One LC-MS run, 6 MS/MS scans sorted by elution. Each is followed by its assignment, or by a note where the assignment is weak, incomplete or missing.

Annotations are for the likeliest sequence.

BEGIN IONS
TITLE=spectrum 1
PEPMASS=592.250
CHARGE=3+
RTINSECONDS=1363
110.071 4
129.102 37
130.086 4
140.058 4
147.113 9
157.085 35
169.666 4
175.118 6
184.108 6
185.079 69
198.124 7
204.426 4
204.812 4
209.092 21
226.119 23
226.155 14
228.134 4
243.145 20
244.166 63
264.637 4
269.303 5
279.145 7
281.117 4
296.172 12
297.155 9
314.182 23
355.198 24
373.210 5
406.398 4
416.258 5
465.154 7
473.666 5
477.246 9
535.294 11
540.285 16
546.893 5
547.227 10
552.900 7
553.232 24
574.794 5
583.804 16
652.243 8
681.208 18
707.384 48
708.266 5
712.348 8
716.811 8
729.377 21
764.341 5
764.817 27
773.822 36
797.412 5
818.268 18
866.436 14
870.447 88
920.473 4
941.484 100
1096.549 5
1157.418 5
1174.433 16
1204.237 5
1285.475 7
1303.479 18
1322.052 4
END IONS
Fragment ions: none
Peptide call: unassigned
Measured neutral mass: 1773.728 Da
Several fragments fit a peptide of similar m/z: NKAYGAYQLR (2+, m/z 592.31): y1 175.118, b2 243.145, b3 314.182, b4 477.246, y6 707.384, y7 870.447, y8 941.484

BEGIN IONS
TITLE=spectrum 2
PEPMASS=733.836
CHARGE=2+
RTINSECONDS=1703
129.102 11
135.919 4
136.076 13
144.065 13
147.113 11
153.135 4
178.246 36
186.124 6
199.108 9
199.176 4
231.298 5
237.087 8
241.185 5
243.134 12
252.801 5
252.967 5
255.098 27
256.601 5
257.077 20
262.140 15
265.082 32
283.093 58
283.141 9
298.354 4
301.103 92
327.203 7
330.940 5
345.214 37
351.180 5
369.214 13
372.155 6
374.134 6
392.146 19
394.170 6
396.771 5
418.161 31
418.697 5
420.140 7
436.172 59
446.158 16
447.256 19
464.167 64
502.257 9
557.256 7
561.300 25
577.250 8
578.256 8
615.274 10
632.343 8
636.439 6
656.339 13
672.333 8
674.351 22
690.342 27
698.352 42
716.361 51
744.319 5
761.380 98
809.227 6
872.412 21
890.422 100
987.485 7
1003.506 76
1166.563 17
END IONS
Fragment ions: none
Peptide call: unknown
Measured neutral mass: 1465.657 Da

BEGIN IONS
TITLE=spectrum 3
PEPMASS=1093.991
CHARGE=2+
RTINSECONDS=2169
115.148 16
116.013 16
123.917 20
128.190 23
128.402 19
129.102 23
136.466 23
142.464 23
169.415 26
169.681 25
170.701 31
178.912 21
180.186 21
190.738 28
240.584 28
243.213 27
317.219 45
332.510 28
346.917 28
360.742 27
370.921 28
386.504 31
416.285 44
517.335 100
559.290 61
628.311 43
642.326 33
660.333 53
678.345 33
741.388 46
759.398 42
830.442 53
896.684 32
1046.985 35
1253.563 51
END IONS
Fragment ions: none
Peptide call: no peptide assigned
Measured neutral mass: 2185.967 Da

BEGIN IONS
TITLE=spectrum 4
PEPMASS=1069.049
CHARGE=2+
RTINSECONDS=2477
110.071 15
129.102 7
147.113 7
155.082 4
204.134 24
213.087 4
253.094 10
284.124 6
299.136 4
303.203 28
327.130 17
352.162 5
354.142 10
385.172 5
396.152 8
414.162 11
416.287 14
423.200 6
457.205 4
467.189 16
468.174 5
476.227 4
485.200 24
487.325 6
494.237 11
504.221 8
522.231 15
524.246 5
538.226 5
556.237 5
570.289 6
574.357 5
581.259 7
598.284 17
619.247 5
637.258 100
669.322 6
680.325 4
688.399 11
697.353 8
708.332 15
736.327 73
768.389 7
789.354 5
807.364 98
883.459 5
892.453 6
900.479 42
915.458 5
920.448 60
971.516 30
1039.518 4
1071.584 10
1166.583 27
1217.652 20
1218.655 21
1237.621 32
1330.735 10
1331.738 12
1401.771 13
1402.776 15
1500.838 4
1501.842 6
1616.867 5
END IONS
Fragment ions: none
Peptide call: no confident match
Measured neutral mass: 2136.083 Da

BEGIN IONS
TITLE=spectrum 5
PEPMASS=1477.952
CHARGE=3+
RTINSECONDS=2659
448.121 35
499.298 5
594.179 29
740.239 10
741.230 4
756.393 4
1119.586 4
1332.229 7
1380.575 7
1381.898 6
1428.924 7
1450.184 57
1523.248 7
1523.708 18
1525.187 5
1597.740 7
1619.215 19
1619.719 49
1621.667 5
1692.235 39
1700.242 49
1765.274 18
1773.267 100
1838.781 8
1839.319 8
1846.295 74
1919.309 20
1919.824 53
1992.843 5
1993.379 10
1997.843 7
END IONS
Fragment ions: none
Peptide call: unidentified
Measured neutral mass: 4430.834 Da

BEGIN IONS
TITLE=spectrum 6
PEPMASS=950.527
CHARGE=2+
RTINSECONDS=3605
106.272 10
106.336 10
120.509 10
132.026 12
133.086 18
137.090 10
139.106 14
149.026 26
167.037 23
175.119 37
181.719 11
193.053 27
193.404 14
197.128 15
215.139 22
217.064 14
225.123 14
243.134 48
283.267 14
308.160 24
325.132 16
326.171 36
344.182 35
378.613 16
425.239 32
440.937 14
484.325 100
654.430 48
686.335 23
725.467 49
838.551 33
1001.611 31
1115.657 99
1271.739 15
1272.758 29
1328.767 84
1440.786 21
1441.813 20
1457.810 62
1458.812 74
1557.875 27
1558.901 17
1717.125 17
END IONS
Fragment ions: none
Peptide call: unknown
Measured neutral mass: 1899.039 Da

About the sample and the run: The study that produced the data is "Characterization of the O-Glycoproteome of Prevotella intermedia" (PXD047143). This one is from Prevotella intermedia ATCC 25611 = DSM 20706. Sample conditions: strain: ATCC 25611. Peptides were generated by digestion with trypsin. Analysis was carried out on Orbitrap Fusion Lumos.